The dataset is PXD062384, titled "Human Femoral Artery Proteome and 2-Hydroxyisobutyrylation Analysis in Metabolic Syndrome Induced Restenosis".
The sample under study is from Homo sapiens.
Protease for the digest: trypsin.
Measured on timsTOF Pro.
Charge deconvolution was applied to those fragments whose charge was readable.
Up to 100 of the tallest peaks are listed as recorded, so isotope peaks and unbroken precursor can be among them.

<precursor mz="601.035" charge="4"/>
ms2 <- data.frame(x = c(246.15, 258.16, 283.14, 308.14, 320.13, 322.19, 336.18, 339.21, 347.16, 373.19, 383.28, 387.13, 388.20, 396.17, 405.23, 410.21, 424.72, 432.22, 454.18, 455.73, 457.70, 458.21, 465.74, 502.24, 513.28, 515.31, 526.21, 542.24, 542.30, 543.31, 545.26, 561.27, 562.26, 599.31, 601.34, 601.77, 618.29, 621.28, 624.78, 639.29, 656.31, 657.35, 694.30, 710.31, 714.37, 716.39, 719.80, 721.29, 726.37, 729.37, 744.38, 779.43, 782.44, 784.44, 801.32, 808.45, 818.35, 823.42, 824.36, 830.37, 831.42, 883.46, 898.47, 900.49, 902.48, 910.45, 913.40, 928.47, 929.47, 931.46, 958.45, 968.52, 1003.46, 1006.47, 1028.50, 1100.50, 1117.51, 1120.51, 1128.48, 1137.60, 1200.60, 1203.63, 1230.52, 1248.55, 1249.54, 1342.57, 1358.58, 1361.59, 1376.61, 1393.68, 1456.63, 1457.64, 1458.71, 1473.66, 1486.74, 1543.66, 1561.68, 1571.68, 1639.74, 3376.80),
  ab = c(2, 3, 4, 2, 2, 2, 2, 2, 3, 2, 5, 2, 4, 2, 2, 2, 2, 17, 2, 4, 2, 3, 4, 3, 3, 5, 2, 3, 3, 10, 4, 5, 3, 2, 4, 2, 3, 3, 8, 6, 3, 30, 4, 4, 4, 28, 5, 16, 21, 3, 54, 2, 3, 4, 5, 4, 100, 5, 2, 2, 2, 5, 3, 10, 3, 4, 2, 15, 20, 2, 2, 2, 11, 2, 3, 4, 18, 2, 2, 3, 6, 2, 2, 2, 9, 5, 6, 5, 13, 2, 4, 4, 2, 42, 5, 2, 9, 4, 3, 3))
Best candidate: IRLC(cam)NSPSPQMNGKPC(cam)EGEAR (near certain, 99%)
Mods: carbamidomethylation on C4 and carbamidomethylation on C16
Chemical formula: C96H161N33O33S3
Calculated mass: 2400.1097 Da
Bonds covered: 14 of 20
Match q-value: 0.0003
Protein: Thrombospondin-1 (THBS1, P07996)
Position in protein: 459-479
Taxon: Homo sapiens
Residues the ladder does not order: I1-L3, P7-S8, G13-K14, G18-E19, A20-R21
Fragment ions:
ion	m/z
y(7)	818.35
b(6)	744.38
y(13)	1473.66
b(5)	657.35
a(6)	716.39
b(6)-18	726.37
y(10)	1117.51
y(4)	432.22
y(6)	721.29
b(8)	928.47
y(12)	1376.61
y(9)	1003.46
b(4)	543.31
y(11)^2	624.78
y(12)-18	1358.58
y(5)	561.27
y(7)-17	801.32
b(3)	383.28
a(4)	515.31
b(7)-18	823.42
y(13)-17	1456.63
y(13)-17+i	1457.64
b(8)-18^2	455.73
y(9)^2	502.24
y(15)-18	1639.74
y(14)-17	1543.66
PC(cam)E internal	387.13
y(11)	1248.55
y(2)	246.15